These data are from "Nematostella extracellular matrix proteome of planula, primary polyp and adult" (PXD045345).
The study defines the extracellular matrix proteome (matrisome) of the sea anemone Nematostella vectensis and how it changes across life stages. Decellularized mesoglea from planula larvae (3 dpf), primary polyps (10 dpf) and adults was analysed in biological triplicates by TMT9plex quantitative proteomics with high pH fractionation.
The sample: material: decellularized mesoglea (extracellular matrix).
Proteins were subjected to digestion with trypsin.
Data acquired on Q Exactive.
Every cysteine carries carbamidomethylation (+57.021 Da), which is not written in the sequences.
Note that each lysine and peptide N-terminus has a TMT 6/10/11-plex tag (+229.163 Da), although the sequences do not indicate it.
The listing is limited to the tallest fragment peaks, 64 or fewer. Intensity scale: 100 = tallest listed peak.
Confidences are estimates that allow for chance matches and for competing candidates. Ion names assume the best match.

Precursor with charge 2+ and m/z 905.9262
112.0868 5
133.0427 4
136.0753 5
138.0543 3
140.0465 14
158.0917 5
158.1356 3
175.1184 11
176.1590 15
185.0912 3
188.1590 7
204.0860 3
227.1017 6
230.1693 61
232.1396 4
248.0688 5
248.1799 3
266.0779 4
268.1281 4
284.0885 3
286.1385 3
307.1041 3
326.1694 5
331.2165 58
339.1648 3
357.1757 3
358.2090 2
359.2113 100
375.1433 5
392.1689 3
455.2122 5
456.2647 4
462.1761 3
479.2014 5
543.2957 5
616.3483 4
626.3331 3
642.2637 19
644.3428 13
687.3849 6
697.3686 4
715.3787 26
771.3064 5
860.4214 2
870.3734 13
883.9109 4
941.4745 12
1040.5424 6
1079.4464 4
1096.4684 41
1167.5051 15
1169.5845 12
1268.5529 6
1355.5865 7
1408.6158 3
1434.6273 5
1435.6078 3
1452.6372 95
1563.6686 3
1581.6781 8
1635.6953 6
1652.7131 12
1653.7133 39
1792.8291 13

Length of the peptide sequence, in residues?
Peptide length = 14 residues.

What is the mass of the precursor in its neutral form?
Taking the proton mass 1.00728 off the m/z and then multiplying by 2 gives 1809.838 Da.

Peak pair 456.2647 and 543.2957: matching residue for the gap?
Subtraction gives 87.0310, which matches the residue mass of serine (S) (87.0320).

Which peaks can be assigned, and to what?
112.0868 -> immonium R-NH3, 133.0427 -> immonium C(cam), 136.0753 -> immonium Y, 158.0917 -> y1-NH3, 175.1184 -> y1, 185.0912 -> internal PS, 227.1017 -> internal PE, 230.1693 -> whole tag, 232.1396 -> y2, 248.0688 -> internal SC, 268.1281 -> internal PST-H2O, 286.1385 -> internal PST, 326.1694 -> internal PEV, 331.2165 -> a1, 357.1757 -> internal PSTA, 359.2113 -> b1, 375.1433 -> y3-NH3, 392.1689 -> y3, 455.2122 -> internal PEVE, 456.2647 -> b2, 462.1761 -> y4-NH3, 479.2014 -> y4, 543.2957 -> b3, 616.3483 -> a4, 626.3331 -> b4-H2O, 642.2637 -> y5, 644.3428 -> b4, 687.3849 -> a5, 697.3686 -> b5-H2O, 715.3787 -> b5, 771.3064 -> y6, 870.3734 -> y7, 941.4745 -> b7, 1040.5424 -> b8, 1079.4464 -> y9-NH3, 1096.4684 -> y9, 1167.5051 -> y10, 1169.5845 -> b9, 1268.5529 -> y11, 1355.5865 -> y12, 1434.6273 -> y13-H2O, 1435.6078 -> y13-NH3, 1452.6372 -> y13

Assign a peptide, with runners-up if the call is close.
  EPSTAPEVEYSCGR (99%)

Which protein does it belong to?
Uncharacterized protein (NEMVEDRAFT_v1g218450, A7SW82), residues 44 to 57; it is shared, with other genes numbering 1.

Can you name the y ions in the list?
y1, y2, y3, y4, y5, y6, y7, y9, y10, y11, y12 and y13.

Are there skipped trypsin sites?
Count: 0.

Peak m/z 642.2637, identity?
The annotation at m/z 642.2637 is y5, which stands for the last 5 residues (YSCGR), charge 1+.